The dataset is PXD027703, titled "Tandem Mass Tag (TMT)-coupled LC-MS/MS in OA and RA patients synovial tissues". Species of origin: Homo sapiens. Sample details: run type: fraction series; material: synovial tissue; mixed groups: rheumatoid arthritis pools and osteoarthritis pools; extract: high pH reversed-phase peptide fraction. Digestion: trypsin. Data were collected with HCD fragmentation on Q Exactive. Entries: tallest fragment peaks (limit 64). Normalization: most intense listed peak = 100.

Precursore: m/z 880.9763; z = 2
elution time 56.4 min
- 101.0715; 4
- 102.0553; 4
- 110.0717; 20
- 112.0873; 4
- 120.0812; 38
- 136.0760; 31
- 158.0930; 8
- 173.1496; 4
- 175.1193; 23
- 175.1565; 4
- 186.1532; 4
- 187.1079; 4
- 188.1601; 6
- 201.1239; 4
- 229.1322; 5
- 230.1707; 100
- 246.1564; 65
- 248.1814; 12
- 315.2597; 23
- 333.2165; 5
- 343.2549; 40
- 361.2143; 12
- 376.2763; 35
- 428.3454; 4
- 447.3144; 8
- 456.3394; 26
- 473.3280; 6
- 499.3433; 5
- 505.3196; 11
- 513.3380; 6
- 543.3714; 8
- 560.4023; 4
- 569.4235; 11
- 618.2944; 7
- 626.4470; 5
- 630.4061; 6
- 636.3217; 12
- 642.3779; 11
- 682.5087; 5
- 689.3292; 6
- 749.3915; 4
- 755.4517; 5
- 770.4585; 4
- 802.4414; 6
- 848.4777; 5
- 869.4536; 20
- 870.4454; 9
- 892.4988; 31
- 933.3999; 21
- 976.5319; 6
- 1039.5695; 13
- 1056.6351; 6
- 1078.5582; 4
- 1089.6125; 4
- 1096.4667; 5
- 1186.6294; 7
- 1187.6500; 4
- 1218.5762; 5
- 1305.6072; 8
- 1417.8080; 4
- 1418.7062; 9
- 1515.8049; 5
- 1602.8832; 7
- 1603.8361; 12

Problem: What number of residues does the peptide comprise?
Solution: It contains 13 residues.

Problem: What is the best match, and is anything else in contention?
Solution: (+229.16)-LLSSFDFFLTDAR (very strong)

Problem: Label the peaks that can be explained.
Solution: 175.1193 (y1), 246.1564 (y2), 869.4536 (y7), 1218.5762 (y10), 1305.6072 (y11), 1418.7062 (y12), 343.2549 (b1), 456.3394 (b2), 543.3714 (b3), 630.4061 (b4), 892.4988 (b6), 1039.5695 (b7), 1186.6294 (b8), 1515.8049 (b11), 158.0930 (y1-NH3), 229.1322 (y2-NH3), 315.2597 (a1), 428.3454 (a2), 201.1239 (int. LS), 112.0873 (imm(R-NH3)), 120.0812 (imm(F)), 230.1707 (tag ion)
Probable second peptide in the scan: (+229.16)-GYADIVQLLLAK(+229.16) (2+), giving 376.2763 (y1), 447.3144 (y2), 560.4023 (y3), 636.3217 (b4), 848.4777 (b6), 976.5319 (b7), 1089.6125 (b8)